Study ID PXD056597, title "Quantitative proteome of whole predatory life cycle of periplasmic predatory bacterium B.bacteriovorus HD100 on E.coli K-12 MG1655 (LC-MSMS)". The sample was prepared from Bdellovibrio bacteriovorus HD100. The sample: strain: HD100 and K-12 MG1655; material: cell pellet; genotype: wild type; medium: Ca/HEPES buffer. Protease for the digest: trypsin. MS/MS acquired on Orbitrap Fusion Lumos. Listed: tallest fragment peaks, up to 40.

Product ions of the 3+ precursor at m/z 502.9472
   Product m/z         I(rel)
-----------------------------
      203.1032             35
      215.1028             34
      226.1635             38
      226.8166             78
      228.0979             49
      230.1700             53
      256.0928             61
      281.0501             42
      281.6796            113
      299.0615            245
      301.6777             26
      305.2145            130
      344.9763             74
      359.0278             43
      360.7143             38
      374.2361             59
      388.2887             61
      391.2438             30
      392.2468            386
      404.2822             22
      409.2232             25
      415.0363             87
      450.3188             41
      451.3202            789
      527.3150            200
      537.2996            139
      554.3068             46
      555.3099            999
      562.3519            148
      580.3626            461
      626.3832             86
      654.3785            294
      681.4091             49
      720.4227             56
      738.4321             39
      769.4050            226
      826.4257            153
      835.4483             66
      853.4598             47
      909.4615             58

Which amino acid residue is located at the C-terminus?
K = lysine.

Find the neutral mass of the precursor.
That works out to 1505.820 Da: (m/z − 1.00728) × 3.

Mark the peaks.
451.3202 (y1 +K(+304.21)), 226.1635 (y1^2+), 580.3626 (y2 +E), 681.4091 (y3 +T), 738.4321 (y4 +G), 853.4598 (y5 +D), 392.2468 (b1 +(+304.21)-S), 555.3099 (b2 +Y), 654.3785 (b3 +V), 769.4050 (b4 +D), 826.4257 (b5 +G), 562.3519 (y2-18), 281.6796 (y2-18^2+), 720.4227 (y4-18), 360.7143 (y4-18^2+), 835.4483 (y5-18), 537.2996 (b2-18), 909.4615 (b6-18), 527.3150 (a2), 626.3832 (a3), 215.1028 (internal-VD), 305.2145 (cleaved tag)

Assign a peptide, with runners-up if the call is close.
(+304.21)-SYVDGTEK(+304.21) (0.99)

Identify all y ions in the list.
y1, y2, y3, y4 and y5.

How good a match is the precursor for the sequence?
Calculation gives m/z 502.9480, hence an error of -1.7 ppm.

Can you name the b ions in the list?
b1, b2, b3, b4 and b5.

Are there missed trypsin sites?
No.